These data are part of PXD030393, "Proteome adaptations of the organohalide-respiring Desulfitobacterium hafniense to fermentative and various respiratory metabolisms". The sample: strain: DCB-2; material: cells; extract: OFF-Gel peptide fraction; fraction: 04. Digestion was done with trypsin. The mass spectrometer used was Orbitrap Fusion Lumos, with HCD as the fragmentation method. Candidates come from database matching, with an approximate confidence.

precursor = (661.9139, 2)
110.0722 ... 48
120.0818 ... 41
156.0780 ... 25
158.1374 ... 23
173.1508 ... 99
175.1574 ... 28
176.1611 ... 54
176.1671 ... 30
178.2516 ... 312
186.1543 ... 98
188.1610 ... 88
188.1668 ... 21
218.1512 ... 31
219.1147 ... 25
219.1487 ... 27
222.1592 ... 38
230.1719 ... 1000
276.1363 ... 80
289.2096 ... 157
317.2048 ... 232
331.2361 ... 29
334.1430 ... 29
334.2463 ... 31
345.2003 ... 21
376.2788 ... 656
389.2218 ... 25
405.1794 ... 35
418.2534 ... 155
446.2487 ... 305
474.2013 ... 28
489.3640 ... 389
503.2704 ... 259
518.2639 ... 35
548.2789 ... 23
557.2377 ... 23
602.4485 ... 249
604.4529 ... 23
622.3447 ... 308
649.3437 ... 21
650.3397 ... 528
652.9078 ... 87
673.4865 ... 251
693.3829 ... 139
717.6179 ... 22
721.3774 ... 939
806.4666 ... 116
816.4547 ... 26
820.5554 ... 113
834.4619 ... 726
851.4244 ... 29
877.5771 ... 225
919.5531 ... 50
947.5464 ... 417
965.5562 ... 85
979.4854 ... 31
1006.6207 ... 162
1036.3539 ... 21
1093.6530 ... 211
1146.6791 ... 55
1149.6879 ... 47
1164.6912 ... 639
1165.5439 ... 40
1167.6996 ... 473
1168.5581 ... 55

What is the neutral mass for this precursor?
Subtract 1.00728 from the m/z and multiply the result by 2: 1321.813 Da.

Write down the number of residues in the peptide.
Residue count: 8.

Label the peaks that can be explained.
y1 at 376.2788, y2 at 489.3640, y3 at 602.4485, y4 at 673.4865, y5 at 820.5554, y6 at 877.5771, y7 at 1006.6207, b1 at 317.2048, b2 at 446.2487, b3 at 503.2704, b4 at 650.3397, b5 at 721.3774, b6 at 834.4619, b7 at 947.5464, b6-18 at 816.4547, a1 at 289.2096, a2 at 418.2534, a4 at 622.3447, a5 at 693.3829, a6 at 806.4666, a7 at 919.5531, p-18^2 at 652.9078, internal FA at 219.1147, internal GFA at 276.1363, internal EGF at 334.1430, internal GFAL at 389.2218, internal EGFA at 405.1794, imm. F at 120.0818, cleaved tag at 230.1719

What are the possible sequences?
[+229.1629]-SEGFALIK[+229.1629]
Conf.: confident

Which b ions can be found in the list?
b1, b2, b3, b4, b5, b6 and b7.

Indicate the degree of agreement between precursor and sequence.
The computed m/z is 661.9078; the error is therefore +9.2 ppm.

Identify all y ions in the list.
y1, y2, y3, y4, y5, y6 and y7.